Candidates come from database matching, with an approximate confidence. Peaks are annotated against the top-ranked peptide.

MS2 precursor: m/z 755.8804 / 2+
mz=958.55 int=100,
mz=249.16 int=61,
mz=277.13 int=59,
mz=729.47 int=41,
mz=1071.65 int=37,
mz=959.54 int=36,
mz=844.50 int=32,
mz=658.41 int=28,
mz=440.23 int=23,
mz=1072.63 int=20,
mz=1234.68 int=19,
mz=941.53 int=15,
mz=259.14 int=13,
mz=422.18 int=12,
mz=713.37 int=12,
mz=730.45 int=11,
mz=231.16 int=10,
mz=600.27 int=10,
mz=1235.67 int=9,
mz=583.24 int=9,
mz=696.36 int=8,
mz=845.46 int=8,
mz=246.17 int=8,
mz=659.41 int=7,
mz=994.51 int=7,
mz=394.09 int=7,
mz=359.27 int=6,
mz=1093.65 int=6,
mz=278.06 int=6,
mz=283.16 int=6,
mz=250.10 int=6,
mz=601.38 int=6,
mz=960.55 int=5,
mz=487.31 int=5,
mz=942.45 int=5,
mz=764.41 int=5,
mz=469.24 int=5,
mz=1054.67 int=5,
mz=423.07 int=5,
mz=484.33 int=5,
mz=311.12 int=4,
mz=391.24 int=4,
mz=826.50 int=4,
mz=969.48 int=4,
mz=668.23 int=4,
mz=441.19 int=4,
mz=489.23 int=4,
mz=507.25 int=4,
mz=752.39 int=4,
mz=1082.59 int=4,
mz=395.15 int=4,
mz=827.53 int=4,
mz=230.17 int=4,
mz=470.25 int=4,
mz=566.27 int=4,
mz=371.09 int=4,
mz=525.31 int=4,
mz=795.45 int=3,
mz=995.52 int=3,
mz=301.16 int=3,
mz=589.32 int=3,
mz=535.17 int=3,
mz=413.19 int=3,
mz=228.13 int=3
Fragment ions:
ion	m/z
y2 +VK	246.17
y3 +I	359.27
y4 +Q	487.31
y5 +N	601.38
y6 +G	658.41
y7 +A	729.47
y8 +D	844.50
y9 +N	958.55
y10 +I	1071.65
y11 +Y	1234.68
b2 +EF	277.13
b3 +Y	440.23
y2-H2O	228.13
y8-H2O	826.50
y9-NH3	941.53
y10-NH3	1054.67
b2-H2O	259.14
b3-H2O	422.18
b6-H2O	764.41
a2	249.16
a4	525.31
b3-H2O M+1	423.07
b3 M+1	441.19
y6 M+1	659.41
y7 M+1	730.45
y8 M+1	845.46
y9-NH3 M+1	942.45
y9 M+1	959.54
y10 M+1	1072.63
y11 M+1	1235.67
First choice: EFYINDAGNQIVK 99%
Calculated monoisotopic mass: 1509.7464 Da | Mass error: -0.1 ppm | Backbone bonds with an ion: 10 of 12 | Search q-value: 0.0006 | Precursor neutral mass: 1509.746 Da | Order not shown by the fragments: E1-F2, V12-K13

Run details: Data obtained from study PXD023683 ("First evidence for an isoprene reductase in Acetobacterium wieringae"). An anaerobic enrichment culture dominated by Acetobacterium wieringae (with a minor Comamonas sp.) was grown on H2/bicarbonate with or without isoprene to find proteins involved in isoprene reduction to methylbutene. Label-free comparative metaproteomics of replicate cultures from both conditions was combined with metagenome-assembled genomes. Conditions of this sample: organism: enrichment culture (Acetobacterium wieringae and Comamonas sp.); material: cells; medium: H2/bicarbonate minimal medium; treatment: isoprene; time: 10 days. Proteolytic enzyme: trypsin. Precursors were fragmented using HCD; instrument: Orbitrap Fusion Lumos. The fragment scans are low resolution (about ±0.5 m/z).